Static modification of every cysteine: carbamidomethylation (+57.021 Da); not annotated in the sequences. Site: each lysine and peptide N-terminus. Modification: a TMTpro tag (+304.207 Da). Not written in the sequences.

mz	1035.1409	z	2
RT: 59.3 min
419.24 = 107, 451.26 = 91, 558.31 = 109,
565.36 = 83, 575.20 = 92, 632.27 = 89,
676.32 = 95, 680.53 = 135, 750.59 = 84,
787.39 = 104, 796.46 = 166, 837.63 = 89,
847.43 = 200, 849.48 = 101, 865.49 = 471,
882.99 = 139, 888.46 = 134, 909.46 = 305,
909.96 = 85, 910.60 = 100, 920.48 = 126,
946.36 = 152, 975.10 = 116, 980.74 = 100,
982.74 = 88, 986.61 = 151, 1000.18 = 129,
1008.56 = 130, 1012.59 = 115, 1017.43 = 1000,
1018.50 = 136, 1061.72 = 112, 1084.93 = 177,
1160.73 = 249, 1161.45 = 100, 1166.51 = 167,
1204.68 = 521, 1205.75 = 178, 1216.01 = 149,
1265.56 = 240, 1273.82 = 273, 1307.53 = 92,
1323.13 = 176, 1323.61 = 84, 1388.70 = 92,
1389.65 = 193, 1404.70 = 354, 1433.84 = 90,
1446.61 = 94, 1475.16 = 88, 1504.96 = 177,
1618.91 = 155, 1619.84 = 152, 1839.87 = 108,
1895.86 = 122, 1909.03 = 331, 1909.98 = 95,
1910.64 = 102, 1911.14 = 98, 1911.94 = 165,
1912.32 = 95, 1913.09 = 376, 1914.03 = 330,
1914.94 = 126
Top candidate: AGKPVVLCANK, 0.99
PTMs: only the fixed ones | Molecular formula: C74[13C]21H164N18[15N]6O23S | Error: +1.2 ppm | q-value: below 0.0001 | Taxon: Streptomyces formicae | Stretches of unproven order: A1-K3, P4-V5
Explained peaks:
- y1+, 451.26
- y2+, 565.36
- y4+, 796.46
- a3+, 837.63
- y10++ or b3-H2O+, 847.43
- b3+, 865.49
- y5+, 909.46
- y6+, 1008.56
- b5+, 1061.72
- b6+, 1160.73
- y8+, 1204.68
- y8+ 13C, 1205.75
- b7+, 1273.82
- b8+, 1433.84
- b9+, 1504.96
- b10+, 1618.91
- b10+ 13C, 1619.84

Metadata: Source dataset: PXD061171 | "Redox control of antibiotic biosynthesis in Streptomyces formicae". This one is from Streptomyces formicae. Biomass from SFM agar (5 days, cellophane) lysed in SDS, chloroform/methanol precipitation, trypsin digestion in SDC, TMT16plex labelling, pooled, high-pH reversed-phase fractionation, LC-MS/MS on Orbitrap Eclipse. The sample: material: whole-cell biomass; medium: SFM agar; time: 5 days growth. Protease for the digest: trypsin. The measurements used Orbitrap Eclipse as the mass spectrometer and CID for fragmentation. Low-resolution MS/MS; allow 0.5 m/z on fragment masses.